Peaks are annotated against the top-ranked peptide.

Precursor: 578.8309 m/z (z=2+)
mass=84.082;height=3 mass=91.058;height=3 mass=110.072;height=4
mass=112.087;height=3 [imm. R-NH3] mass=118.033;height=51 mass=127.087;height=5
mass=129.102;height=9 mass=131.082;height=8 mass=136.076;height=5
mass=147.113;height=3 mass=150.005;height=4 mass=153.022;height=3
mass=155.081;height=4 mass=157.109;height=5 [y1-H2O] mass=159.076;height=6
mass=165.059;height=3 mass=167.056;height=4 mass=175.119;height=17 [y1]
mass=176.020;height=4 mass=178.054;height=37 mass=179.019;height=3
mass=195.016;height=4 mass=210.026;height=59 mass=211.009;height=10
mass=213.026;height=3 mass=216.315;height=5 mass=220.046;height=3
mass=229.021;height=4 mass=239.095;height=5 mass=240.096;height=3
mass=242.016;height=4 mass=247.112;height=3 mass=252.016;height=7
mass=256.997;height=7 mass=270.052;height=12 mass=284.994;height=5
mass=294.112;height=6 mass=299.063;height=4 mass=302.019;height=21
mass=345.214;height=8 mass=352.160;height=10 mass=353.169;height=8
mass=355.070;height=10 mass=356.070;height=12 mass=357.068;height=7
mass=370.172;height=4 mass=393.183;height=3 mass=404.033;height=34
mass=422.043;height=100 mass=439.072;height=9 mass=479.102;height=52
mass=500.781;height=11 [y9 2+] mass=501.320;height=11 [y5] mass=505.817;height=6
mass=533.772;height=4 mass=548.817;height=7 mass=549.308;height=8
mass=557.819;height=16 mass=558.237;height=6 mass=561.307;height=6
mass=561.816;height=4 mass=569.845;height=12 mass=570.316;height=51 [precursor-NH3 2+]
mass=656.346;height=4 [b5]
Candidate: RRVEDAIAAR
Estimated confidence: 0.90
Cleavages seen: 3 of 9
Source protein: Uncharacterized protein (Esi_0024_0181, D8LJB3)
Organism: Ectocarpus siliculosus
Neutral mass: 1155.647 Da

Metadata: The biological material was derived from Ectocarpus siliculosus. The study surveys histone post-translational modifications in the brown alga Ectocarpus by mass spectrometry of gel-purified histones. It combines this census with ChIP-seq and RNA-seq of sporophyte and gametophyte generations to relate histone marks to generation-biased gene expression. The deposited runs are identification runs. Experimental condition: strain: Ec32; material: histones from isolated nuclei; extract: acid-extracted histones, SDS-PAGE gel band, protease digest. The protease used was trypsin. The peptide ions were fragmented by HCD; the mass spectrometer was Q Exactive HF-X.